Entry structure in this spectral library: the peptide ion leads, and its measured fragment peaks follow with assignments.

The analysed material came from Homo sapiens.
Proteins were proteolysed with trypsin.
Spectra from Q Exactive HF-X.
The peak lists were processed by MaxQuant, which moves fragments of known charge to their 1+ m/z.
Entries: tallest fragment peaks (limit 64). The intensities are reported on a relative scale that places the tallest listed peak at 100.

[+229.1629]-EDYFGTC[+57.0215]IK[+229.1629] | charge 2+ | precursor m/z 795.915
101.071	5	?
102.055	3	imm E
110.072	13	?
120.081	10	imm F
133.043	4	imm C(cam)
136.076	17	imm Y
155.126	3	?
156.123	3	?
158.130	2	?
158.136	3	?
159.092	3	?
169.134	3	?
173.150	7	?
175.119	8	?
175.157	4	?
176.160	6	?
186.153	6	?
188.160	7	?
226.119	3	?
230.171	100	whole tag
248.182	7	?
289.208	3	?
294.182	2	?
313.245	3	?
317.203	5	?
331.219	8	a1
359.214	10	b1
376.277	40	y1
386.261	2	?
402.256	3	?
447.314	7	?
474.241	35	b2
487.309	2	?
489.361	6	y2
504.336	7	?
595.294	13	?
602.300	4	?
609.311	4	a3
633.395	4	?
637.305	10	b3
649.393	7	y3
704.432	4	?
750.442	3	y4
757.383	2	?
784.373	2	b4
785.376	3	?
807.462	8	y5
842.399	2	?
887.401	3	?
888.403	4	?
955.533	3	?
959.441	3	?
1075.487	3	?
1103.478	4	?
1118.600	7	?
1216.557	3	?
1233.627	2	?
1362.663	3	?
1416.687	3	?
1433.699	12	?
1435.704	19	?
1545.827	2	?
1573.816	3	?
1591.831	52	?
Est. probability: 99%